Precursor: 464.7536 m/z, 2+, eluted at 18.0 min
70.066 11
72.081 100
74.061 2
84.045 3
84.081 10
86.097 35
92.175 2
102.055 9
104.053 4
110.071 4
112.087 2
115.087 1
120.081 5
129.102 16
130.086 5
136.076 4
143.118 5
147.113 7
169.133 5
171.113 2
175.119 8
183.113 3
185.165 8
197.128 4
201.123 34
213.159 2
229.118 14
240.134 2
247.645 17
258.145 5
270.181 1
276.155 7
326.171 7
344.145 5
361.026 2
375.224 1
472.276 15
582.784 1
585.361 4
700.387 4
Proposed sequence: VEDLPVEK, high, 99%
Elemental formula: C41H69N9O15
Calculated mass: 927.4913 Da
Error: +1.4 ppm
Intensity explained: 80%
Source protein: Integration host factor subunit alpha (ihfA, B6EN06)
Location: 91-98
Species: Aliivibrio salmonicida
Neutral mass: 927.493 Da
Order taken from the database: V1-E2
Labelled peaks:
147.11 y1
276.16 y2
375.22 y3
472.28 y4
585.36 y5
700.39 y6
229.12 b2
344.15 b3
129.10 y1-H2O
130.09 y1-NH3
258.15 y2-H2O
201.12 a2
169.13 int PV-CO
197.13 int PV
326.17 int DLP
70.07 imm P
72.08 imm V
84.05 imm E-H2O
84.08 imm K-NH3
86.10 imm L/I
102.06 imm E

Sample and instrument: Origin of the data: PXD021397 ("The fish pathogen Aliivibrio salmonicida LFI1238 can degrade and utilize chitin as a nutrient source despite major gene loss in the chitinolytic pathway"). Sampled organism(s): Aliivibrio salmonicida LFI1238. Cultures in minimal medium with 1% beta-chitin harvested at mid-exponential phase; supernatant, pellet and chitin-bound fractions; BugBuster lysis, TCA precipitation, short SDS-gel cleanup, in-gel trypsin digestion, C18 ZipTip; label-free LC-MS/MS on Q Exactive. Cleaved with trypsin. Fragmentation: HCD; instrument: Q Exactive.